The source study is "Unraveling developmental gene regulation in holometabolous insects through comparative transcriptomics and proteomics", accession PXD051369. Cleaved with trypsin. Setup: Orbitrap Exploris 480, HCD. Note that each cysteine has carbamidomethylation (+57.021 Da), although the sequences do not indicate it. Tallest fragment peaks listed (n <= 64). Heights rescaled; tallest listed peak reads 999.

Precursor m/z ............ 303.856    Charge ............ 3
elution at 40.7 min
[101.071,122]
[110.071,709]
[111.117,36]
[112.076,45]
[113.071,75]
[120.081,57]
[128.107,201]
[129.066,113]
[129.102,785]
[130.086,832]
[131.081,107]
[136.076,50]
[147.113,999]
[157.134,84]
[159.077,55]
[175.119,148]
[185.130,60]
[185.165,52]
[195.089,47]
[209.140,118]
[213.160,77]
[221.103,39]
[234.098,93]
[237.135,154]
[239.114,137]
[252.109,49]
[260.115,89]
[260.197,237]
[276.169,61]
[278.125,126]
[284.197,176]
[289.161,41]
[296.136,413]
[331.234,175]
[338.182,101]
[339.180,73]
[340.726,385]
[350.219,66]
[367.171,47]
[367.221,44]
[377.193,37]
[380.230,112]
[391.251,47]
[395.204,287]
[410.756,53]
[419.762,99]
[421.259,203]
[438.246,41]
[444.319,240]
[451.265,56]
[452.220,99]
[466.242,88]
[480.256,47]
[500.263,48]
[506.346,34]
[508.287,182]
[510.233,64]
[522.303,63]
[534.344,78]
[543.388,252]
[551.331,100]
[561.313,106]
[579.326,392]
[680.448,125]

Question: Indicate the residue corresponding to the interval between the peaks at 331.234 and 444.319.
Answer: The gap is 113.085, which matches leucine or isoleucine (L/I), residue mass 113.084.

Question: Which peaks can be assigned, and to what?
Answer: 147.113 y1+ | 260.197 y2+ | 331.234 y3+ | 444.319 y4+ | 543.388 y5+ | 680.448 y6+ | 340.726 y6++ | 391.251 y7++ | 419.762 y8++ | 129.066 b2+ | 367.171 b4+ | 466.242 b5+ | 579.326 b6+ | 129.102 y1-H2O+ | 130.086 y1-NH3+ | 410.756 y8-H2O++ | 561.313 b6-H2O+ | 101.071 a2+ | 339.180 a4+ | 438.246 a5+ | 551.331 a6+ | 131.081 int GT-CO | 157.134 int LA-CO | 159.077 int GT | 185.130 int LA | 185.165 int VL-CO | 209.140 int HV-CO | 213.160 int VL | 221.103 int TH-H2O | 237.135 int HV | 239.114 int TH | 278.125 int GTH-H2O | 284.197 int VLA | 296.136 int GTH | 338.182 int THV | 350.219 int HVL | 395.204 int GTHV | 421.259 int HVLA | 451.265 int THVL | 110.071 imm. H

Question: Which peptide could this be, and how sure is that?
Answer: AGTHVLAIK
Match confidence: 99%

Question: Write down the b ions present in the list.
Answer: b2, b4, b5 and b6.

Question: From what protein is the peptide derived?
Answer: Pyruvate carboxylase (A0A8R2GAI3), residues 759 to 767 (other genes whose proteins hold it: 3).

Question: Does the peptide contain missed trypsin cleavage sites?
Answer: No missed sites.

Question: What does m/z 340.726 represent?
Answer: At m/z 340.726 the ion is y6++, which denotes the last 6 residues (HVLAIK), charge 2+.